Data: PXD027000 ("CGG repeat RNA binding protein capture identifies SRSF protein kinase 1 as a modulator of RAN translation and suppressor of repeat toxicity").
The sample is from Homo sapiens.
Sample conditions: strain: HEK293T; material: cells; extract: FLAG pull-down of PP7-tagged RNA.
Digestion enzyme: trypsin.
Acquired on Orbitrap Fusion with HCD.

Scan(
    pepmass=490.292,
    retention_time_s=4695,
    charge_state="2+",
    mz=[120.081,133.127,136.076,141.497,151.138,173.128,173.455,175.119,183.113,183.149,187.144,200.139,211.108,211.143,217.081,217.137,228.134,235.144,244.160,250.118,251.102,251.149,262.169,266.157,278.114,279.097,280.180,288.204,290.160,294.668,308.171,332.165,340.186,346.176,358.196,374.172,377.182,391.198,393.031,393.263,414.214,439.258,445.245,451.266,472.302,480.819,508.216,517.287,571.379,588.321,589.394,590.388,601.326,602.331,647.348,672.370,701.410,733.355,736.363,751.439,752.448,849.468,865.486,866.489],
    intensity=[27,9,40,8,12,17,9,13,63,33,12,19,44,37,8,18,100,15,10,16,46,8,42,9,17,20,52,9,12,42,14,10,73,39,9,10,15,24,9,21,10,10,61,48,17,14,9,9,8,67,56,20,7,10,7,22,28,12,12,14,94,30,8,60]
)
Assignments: [(228.13, "b2"), (752.45, "y6"), (340.19, "int PLE"), (866.49, "y7"), (280.18, "y2"), (211.11, "b2-NH3"), (262.17, "y2-H2O"), (136.08, "Imm-Y"), (849.47, "y7-NH3"), (391.20, "b3"), (393.26, "y3"), (200.14, "a2"), (472.30, "y4-H2O"), (377.18, "int NYV"), (151.14, "y1"), (439.26, "int VPLE"), (374.17, "b3-NH3"), (133.13, "y1-H2O"), (571.38, "y5-H2O")]
Best candidate: LNYVPLEK[+4.0251], 99%
Calculated monoisotopic mass: 978.5688 Da; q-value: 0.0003; Source protein: Probable ATP-dependent RNA helicase DDX46 (DDX46, Q7L014); Location: 908-915; Taxon: Homo sapiens